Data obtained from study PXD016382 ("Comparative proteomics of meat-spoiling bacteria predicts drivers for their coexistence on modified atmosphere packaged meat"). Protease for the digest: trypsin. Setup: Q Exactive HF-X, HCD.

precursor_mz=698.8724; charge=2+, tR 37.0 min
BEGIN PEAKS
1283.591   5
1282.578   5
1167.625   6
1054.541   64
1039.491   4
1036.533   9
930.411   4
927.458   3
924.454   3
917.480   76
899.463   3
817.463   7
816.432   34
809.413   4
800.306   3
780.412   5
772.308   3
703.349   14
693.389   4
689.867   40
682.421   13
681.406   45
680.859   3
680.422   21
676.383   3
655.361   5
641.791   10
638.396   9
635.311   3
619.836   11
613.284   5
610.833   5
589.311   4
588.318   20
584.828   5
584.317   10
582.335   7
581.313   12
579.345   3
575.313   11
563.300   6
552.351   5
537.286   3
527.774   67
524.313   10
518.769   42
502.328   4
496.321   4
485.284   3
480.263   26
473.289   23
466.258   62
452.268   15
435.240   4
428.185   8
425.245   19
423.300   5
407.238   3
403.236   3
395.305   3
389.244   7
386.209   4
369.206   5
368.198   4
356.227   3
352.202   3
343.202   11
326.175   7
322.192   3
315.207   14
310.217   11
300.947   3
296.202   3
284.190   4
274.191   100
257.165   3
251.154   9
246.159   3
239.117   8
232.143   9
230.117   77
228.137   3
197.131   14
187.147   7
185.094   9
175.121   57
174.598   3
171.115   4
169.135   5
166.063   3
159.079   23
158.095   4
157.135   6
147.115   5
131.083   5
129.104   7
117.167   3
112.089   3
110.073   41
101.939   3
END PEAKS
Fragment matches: 175.121 -> y1 | 246.159 -> y2 | 473.289 -> y4 | 588.318 -> y5 | 703.349 -> y6 | 816.432 -> y7 | 917.480 -> y8 | 1054.541 -> y9 | 527.774 -> y9(2+) | 1167.625 -> y10 | 584.317 -> y10(2+) | 619.836 -> y11(2+) | 655.361 -> y12(2+) | 159.079 -> b2 | 230.117 -> b3 | 343.202 -> b4 | 480.263 -> b5 | 581.313 -> b6 | 924.454 -> b9 | 158.095 -> y1-NH3 | 899.463 -> y8-H2O | 1036.533 -> y9-H2O | 518.769 -> y9-H2O(2+) | 575.313 -> y10-H2O(2+) | 610.833 -> y11-H2O(2+) | 563.300 -> b6-H2O | 676.383 -> b7-H2O | 131.083 -> a2 | 315.207 -> a4 | 452.268 -> a5 | 689.867 -> precursor-H2O(2+) | 228.137 -> int NL | 239.117 -> int HT | 251.154 -> int IH | 322.192 -> int AIH | 352.202 -> int IHT | 110.073 -> Imm-H | 112.089 -> Imm-R-NH3
Best match: SAAIHTLDDNLAR
ID confidence: confident, 99%
PTMs: none
Molecular formula: C58H97N19O21
Calculated mass: 1395.7106 Da
Mass error: +14.0 ppm
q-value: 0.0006
Termini: one end was not made by the enzyme
Stretches of unproven order: N10-L11